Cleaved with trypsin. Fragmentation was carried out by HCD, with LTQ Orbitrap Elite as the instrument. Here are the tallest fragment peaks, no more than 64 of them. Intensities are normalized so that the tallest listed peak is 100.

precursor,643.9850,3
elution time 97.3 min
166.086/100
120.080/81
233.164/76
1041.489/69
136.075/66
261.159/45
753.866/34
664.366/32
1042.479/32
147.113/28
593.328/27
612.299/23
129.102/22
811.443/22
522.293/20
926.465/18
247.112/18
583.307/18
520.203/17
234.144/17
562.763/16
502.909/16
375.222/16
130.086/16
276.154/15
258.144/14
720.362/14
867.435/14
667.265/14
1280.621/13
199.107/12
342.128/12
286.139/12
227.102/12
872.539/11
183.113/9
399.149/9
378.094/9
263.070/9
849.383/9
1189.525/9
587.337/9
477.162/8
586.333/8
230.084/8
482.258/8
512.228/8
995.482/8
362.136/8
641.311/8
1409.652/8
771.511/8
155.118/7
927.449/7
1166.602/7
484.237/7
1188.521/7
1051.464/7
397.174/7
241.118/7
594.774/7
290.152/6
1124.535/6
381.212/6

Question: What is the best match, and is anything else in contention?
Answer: FLYPEDGLQFHTTFSK
Match confidence: 99%
Close rivals: -

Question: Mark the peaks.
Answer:
120.080 imm(F)
233.164 a2
136.075 imm(Y)
261.159 b2
753.866 y13++
147.113 y1
129.102 y1-H2O
583.307 y5
234.144 y2
502.909 y13+++
130.086 y1-NH3
720.362 y6
867.435 y7
1280.621 y11
342.128 internal PED
286.139 internal DGL
399.149 internal PEDG
482.258 y4
995.482 y8
1409.652 y12
381.212 y3